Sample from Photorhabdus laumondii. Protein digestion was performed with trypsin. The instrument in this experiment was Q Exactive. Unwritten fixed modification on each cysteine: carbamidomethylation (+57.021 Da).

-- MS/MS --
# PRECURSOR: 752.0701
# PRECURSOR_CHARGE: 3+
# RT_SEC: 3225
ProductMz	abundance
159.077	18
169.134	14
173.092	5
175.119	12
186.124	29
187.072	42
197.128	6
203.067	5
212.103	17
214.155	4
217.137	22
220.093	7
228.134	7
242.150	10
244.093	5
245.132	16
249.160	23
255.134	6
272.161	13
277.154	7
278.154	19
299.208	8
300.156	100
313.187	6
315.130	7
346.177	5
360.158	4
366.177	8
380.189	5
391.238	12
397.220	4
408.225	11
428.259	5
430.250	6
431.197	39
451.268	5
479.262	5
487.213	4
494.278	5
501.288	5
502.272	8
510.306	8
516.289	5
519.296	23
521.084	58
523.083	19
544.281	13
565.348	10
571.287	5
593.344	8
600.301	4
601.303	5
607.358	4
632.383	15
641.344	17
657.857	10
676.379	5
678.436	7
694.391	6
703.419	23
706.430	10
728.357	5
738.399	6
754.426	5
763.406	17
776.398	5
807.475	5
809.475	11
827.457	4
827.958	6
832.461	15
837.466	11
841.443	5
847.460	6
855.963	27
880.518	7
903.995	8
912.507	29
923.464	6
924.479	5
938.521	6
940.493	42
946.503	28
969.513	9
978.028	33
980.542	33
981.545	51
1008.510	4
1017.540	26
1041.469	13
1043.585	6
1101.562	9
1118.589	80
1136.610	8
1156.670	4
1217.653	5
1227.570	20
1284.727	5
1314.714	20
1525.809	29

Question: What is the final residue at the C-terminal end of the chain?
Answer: K = lysine.

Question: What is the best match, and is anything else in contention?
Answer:
1. DAIMLGKPNPVTANEAIQIMK, probability 0.99

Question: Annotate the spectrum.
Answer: 278.154 [y2], 391.238 [y3], 519.296 [y4], 632.383 [y5], 703.419 [y6], 832.461 [y7], 946.503 [y8], 1017.540 [y9], 1118.589 [y10], 1217.653 [y11], 1314.714 [y12], 657.857 [y12²⁺], 1525.809 [y14], 763.406 [y14²⁺], 827.457 [y15²⁺], 855.963 [y16²⁺], 912.507 [y17²⁺], 978.028 [y18²⁺], 187.072 [b2], 300.156 [b3], 431.197 [b4], 544.281 [b5], 601.303 [b6], 940.493 [b9], 1136.610 [b11], 776.398 [b15²⁺], 501.288 [y4-H2O], 502.272 [y4-NH3], 408.225 [y7-NH3²⁺], 1101.562 [y10-NH3], 847.460 [y16-NH3²⁺], 903.995 [y17-NH3²⁺], 969.513 [y18-NH3²⁺], 923.464 [b9-NH3], 159.077 [a2], 272.161 [a3], 516.289 [a5], 169.134 [internal-PV-CO], 173.092 [internal-TA], 186.124 [internal-GK], 197.128 [internal-PV], 212.103 [internal-PN], 214.155 [internal-IQ-CO], 217.137 [internal-IM-CO], 242.150 [internal-IQ], 244.093 [internal-NE], 245.132 [internal-IM], 299.208 [internal-LGK], 313.187 [internal-AIQ], 315.130 [internal-ANE], 397.220 [internal-GKPN], 430.250 [internal-MLGK], 827.958 [y15²⁺ iso1], 924.479 [b9-NH3 iso1]

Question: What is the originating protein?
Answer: Oxidoreductase (GPY51_03850, A0A6L9JGR5), residues 308 to 328.

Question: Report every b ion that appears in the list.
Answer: b2, b3, b4, b5, b6, b9, b11 and b15.